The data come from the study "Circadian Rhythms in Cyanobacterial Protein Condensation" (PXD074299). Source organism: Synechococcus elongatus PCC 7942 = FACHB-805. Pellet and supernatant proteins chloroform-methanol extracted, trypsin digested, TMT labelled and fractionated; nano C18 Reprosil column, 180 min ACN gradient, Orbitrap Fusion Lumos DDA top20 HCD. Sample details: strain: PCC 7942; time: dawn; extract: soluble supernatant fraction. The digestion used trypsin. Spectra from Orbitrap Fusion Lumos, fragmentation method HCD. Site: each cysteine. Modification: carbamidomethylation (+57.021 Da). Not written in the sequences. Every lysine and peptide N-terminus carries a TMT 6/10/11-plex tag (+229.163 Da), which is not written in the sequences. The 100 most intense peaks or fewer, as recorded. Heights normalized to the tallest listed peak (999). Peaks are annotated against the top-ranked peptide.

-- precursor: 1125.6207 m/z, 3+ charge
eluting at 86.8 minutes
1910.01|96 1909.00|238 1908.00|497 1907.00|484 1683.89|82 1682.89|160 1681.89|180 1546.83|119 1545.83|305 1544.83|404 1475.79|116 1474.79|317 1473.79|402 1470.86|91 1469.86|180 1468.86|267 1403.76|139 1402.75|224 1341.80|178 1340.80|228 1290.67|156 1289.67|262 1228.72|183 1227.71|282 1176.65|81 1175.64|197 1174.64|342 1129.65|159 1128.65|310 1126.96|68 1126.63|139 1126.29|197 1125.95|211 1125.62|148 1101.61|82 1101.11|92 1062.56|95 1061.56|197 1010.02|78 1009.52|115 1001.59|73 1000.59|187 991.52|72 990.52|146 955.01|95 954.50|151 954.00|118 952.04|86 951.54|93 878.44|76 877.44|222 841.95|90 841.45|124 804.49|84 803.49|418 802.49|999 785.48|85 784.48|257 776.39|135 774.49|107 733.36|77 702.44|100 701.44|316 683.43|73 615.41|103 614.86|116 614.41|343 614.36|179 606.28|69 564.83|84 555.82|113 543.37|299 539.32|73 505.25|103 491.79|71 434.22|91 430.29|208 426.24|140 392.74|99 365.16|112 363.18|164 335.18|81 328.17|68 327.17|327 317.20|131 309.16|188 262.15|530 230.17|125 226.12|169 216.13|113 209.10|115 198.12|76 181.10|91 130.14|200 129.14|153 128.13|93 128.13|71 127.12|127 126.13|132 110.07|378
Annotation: 262.15 = y2 +SR | 606.28 = y5 +QTD | 776.39 = y7 +GL | 877.44 = y8 +T | 990.52 = y9 +I | 1061.56 = y10 +A | 1174.64 = y11 +L | 1289.67 = y12 +D | 1402.75 = y13 +L | 1473.79 = y14 +A | 1544.83 = y15 +A | 1681.89 = y16 +H | 841.45 = y16^2 | 1907.00 = y18 +PQ | 954.00 = y18^2 | 317.20 = b1 +S | 430.29 = b2 +L | 543.37 = b3 +L | 614.41 = b4 +A | 701.44 = b5 +S | 802.49 = b6 +T | 1000.59 = b8 +PT | 1128.65 = b9 +Q | 1227.71 = b10 +V | 1340.80 = b11 +L | 1468.86 = b12 +Q | 951.54 = b16^2 | 1101.11 = b19^2 +ALD | 1009.52 = y19-NH3^2 | 683.43 = b5-H2O | 784.48 = b6-H2O | 774.49 = a6 | 1125.62 = p^3 | 198.12 = int(QP-CO) | 209.10 = int(HA) | 226.12 = int(QP) | 309.16 = int(PTQ-H2O) | 327.17 = int(PTQ) | 363.18 = int(PQH) | 426.24 = int(PTQV) | 434.22 = int(PQHA) | 505.25 = int(PQHAA) | 539.32 = int(PTQVL) | 110.07 = immonium H | 230.17 = tag ion | 126.13 = reporter ion | 127.12 = reporter ion | 128.13 = reporter ion | 128.13 = reporter ion | 129.14 = reporter ion | 130.14 = reporter ion | 328.17 = int(PTQ) M+1 | 615.41 = b4 M+1 | 702.44 = b5 M+1 | 785.48 = b6-H2O M+1 | 803.49 = b6 M+1 | 804.49 = b6 M+2 | 841.95 = y16^2 M+1 | 878.44 = y8 M+1 | 952.04 = b16^2 M+1 | 954.50 = y18^2 M+1 | 955.01 = y18^2 M+2 | 991.52 = y9 M+1 | 1001.59 = b8 M+1 | 1010.02 = y19-NH3^2 M+1 | 1062.56 = y10 M+1 | 1101.61 = b19^2 M+1 | 1125.95 = p^3 M+1 | 1126.29 = p^3 M+2 | 1126.63 = p^3 M+3 | 1129.65 = b9 M+1 | 1175.64 = y11 M+1 | 1176.65 = y11 M+2 | 1228.72 = b10 M+1 | 1290.67 = y12 M+1 | 1341.80 = b11 M+1 | 1403.76 = y13 M+1 | 1469.86 = b12 M+1 | 1470.86 = b12 M+2 | 1474.79 = y14 M+1 | 1475.79 = y14 M+2 | 1545.83 = y15 M+1 | 1546.83 = y15 M+2 | 1682.89 = y16 M+1 | 1683.89 = y16 M+2 | 1908.00 = y18 M+1 | 1909.00 = y18 M+2 | 1910.01 = y18 M+3
Possible peptides:
* SLLASTPTQVLQPQHAALDLAITGLQTDSR | 99%
Modifications: only the fixed ones
Formula: C144[13C]4H249N40[15N]O48
Precursor error: -0.2 ppm
Share of listed intensity explained: 93%
Observed mass: 3373.840 Da